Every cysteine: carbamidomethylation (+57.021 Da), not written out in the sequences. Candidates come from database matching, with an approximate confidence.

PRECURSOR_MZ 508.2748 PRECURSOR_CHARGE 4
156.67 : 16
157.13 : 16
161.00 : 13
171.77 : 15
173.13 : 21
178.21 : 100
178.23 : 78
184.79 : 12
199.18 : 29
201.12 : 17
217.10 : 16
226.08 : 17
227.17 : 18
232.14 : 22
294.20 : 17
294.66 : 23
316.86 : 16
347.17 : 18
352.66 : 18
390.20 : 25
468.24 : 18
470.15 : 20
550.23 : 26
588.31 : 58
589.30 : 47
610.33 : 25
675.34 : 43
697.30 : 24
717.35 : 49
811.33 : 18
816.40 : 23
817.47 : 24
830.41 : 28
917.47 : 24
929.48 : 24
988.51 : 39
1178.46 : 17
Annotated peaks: {"y5": 588.31, "y5^2": 294.66, "y6": 675.34, "y7": 917.47, "y8": 988.51, "b8": 816.40, "b9": 929.48}
Assignment: LPANHAPDILAK(gg)SPQSTR (probable, 90%)
PTMs: a diglycine remnant of ubiquitin on K12
Calculated monoisotopic mass: 2029.0705 Da
Precursor mass error: -0.2 ppm
Share of listed intensity explained: 23%
Source protein: Copper-transporting ATPase 2 (ATP7B, P35670)
Species: Homo sapiens

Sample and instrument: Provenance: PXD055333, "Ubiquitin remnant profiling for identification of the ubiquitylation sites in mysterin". Taxon: Homo sapiens. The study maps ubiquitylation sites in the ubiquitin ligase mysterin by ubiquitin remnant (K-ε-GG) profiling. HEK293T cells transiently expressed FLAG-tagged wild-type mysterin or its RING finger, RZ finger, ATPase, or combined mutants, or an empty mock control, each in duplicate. Experimental condition: strain: HEK293T; material: cells; genotype: mysterin ATPase mutant (K2426A/K2775A) overexpression; extract: K-ε-GG ubiquitin remnant peptide enrichment. The protease used was trypsin. Recorded with HCD fragmentation (instrument: Orbitrap Fusion Lumos).